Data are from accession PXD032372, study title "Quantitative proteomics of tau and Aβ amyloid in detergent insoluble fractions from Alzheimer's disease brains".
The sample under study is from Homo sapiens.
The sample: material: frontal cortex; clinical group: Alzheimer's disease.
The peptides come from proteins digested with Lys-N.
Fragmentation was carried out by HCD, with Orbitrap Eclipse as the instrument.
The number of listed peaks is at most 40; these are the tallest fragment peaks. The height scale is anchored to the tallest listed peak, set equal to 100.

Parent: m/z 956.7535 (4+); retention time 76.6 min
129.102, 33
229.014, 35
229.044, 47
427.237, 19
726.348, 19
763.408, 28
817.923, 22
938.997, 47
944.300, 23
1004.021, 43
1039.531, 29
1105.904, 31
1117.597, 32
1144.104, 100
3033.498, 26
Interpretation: KGVNIGGAGSYIYEKPLAEGPQVTGPIEVPAARAEER
Confidence: weak
Observed mass: 3822.985 Da
Interpreted peaks: 1144.104: y22(2+), 938.997: y18(2+), 1117.597: b12, 817.923: b16(2+)